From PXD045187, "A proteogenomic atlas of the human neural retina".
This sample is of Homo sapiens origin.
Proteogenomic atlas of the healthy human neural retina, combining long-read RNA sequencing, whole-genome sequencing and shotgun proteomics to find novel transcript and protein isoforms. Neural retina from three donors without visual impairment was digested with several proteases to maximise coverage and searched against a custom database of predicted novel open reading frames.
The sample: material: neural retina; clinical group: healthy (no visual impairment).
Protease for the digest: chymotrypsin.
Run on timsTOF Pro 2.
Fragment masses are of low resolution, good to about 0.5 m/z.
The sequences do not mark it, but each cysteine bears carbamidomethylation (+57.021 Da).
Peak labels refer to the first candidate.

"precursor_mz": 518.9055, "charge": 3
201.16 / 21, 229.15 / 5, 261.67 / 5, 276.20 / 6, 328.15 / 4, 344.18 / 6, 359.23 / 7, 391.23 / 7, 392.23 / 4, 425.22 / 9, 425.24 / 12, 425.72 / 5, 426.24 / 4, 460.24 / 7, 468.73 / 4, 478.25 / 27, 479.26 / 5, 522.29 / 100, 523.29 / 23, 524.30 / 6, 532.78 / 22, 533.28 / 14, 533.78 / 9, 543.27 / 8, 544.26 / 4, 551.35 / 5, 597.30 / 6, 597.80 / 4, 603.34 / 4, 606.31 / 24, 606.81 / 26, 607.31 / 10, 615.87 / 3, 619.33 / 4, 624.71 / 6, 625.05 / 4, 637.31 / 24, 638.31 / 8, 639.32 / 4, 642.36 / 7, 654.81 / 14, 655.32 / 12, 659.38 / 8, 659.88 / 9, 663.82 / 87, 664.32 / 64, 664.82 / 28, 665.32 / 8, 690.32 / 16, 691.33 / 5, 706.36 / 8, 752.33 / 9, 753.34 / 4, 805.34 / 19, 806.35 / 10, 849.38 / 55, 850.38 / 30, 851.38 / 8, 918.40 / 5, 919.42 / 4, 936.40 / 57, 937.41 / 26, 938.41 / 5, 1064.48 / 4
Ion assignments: y(4) 522.29; y(11)++ 663.82; y(8) 936.40; y(7) 849.38; y(7) M+1 850.38; y(8) M+1 937.41; y(5) 637.31; y(10)++ 606.31; y(4) M+1 523.29; y(9)++ 532.78; a(2) 201.16; y(11)-H2O++ 654.81; y(3) 425.24; y(6) 752.33; b(6) 706.36; y(5) M+1 638.31; y(10)-H2O++ 597.30; b(3) 344.18; b(8) 918.40; y(4)++ 261.67; b(2) 229.15; y(8)++ 468.73; y(6) M+1 753.34; y(9) 1064.48
Best hit: DLDFKSPDDPSRY (confidence 99%)
Error: -3.3 ppm | Explained intensity: 58% | Bond coverage: 9 of 12 | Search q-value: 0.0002 | Precursor neutral mass: 1553.695 Da | Stretches of unproven order: D1-L2, S11-Y13